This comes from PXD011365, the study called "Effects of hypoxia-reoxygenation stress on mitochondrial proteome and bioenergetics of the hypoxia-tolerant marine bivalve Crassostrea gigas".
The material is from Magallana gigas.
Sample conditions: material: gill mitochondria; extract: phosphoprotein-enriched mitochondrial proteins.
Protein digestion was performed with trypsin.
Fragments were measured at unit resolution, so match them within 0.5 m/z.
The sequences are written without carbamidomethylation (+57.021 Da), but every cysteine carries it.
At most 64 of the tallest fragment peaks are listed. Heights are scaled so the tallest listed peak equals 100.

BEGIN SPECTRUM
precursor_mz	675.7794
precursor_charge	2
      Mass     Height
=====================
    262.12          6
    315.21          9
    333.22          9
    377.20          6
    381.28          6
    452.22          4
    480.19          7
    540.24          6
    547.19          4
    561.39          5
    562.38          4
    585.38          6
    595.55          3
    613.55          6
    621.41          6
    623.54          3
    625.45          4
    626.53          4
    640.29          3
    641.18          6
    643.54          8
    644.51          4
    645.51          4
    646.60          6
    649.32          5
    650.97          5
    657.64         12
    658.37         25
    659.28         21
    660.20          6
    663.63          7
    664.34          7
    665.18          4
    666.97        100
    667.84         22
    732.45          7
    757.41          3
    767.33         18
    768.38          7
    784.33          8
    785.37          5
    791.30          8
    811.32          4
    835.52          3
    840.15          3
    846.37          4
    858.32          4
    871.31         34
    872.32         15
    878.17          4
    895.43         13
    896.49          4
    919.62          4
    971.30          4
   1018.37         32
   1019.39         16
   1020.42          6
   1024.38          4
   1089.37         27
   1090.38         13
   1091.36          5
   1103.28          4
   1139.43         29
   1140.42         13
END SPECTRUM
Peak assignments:
377.20 y3
540.24 y4
784.33 y6
871.31 y7
1018.37 y8
1089.37 y9
262.12 b2
333.22 b3
480.19 b4
811.32 b7
1103.28 b9
767.33 y6-NH3
315.21 b3-H2O
452.22 a4
666.97 precursor-H2O²⁺
768.38 y6-NH3 13C
785.37 y6 13C
872.32 y7 13C
1019.39 y8 13C
1090.38 y9 13C
Possible sequences:
- CTAFSDEYETK (confidence 99%)
Formula: C57H83N13O23S; Intensity explained: 51%; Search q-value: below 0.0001; Measured neutral mass: 1349.544 Da